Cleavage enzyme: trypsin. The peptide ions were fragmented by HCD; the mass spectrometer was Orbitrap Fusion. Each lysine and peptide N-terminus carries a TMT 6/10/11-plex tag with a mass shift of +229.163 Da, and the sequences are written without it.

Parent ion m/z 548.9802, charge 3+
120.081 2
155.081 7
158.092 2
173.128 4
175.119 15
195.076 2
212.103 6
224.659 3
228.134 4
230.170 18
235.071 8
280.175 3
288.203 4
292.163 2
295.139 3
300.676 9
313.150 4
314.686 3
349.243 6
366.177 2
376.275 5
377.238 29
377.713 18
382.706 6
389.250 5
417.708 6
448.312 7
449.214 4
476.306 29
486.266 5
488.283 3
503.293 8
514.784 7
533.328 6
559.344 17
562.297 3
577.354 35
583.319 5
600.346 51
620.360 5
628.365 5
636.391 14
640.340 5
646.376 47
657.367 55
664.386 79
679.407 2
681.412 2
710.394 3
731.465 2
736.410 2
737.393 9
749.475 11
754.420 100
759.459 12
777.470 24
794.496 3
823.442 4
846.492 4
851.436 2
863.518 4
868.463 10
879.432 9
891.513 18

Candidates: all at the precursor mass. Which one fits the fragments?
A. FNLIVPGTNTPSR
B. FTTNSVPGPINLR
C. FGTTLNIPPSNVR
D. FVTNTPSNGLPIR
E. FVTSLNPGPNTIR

E.

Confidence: 0.99
Fragment assignments:
- 175.119: y(1)
- 288.203: y(2)
- 389.250: y(3)
- 503.293: y(4)
- 600.346: y(5)
- 300.676: y(5)++
- 657.367: y(6)
- 754.420: y(7)
- 377.713: y(7)++
- 868.463: y(8)
- 377.238: b(1)
- 476.306: b(2)
- 577.354: b(3)
- 664.386: b(4)
- 777.470: b(5)
- 891.513: b(6)
- 158.092: y(1)-NH3
- 486.266: y(4)-NH3
- 583.319: y(5)-NH3
- 292.163: y(5)-NH3++
- 640.340: y(6)-NH3
- 736.410: y(7)-H2O
- 737.393: y(7)-NH3
- 851.436: y(8)-NH3
- 559.344: b(3)-H2O
- 646.376: b(4)-H2O
- 759.459: b(5)-H2O
- 349.243: a(1)
- 448.312: a(2)
- 636.391: a(4)
- 749.475: a(5)
- 863.518: a(6)
- 155.081: int(PG)
- 212.103: int(NP)
- 228.134: int(LN)
- 295.139: int(PNT-H2O)
- 313.150: int(PNT)
- 366.177: int(NPGP)
- 120.081: Imm-F
- 230.170: cleaved tag